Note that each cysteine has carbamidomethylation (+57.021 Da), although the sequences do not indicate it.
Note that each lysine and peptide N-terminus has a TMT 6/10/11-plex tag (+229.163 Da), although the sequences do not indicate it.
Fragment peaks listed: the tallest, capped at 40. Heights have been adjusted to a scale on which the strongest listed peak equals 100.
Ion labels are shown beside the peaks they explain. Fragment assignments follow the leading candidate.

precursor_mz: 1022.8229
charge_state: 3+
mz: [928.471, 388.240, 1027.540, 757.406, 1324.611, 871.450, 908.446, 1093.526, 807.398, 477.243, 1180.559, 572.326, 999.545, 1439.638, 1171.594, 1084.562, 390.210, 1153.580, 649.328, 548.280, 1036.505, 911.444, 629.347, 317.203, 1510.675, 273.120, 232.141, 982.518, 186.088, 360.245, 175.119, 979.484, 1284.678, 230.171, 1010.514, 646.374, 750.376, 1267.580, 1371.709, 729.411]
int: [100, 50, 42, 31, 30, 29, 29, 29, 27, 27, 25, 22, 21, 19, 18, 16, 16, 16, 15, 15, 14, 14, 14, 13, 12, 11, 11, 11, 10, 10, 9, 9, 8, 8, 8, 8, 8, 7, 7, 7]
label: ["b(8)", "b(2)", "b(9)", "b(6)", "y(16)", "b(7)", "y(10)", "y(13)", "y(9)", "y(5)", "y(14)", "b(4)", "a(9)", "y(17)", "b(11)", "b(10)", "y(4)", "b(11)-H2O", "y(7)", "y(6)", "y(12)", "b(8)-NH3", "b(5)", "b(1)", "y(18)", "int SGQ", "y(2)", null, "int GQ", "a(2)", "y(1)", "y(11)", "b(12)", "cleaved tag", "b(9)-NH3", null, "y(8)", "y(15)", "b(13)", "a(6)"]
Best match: SAPSGQNGVGSLSGQADGSSGGATGTTASGTGR (confidence 99%)
Modifications: only the fixed ones
Monoisotopic mass: 3065.4449 Da
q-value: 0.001
Protein's organism: Homo sapiens
Measured neutral mass: 3065.447 Da
Order not fixed by the main ion series: P3-S4, G14-Q15, G30-T31

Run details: The sample was prepared from Homo sapiens. Experimental condition: strain: iPSC line with NKX2-1 GFP and SFTPC tdTomato reporters; material: iPSC-derived alveolar epithelial type 2 cells; genotype: doxycycline-inducible KRAS G12D in AAVS1; extract: whole proteome; tmt mix: doxycycline vs vehicle. Proteins were subjected to digestion with trypsin. The measurements were made on Q Exactive HF-X. Fragment m/z values are singly charged equivalents where a charge could be assigned, and as recorded otherwise.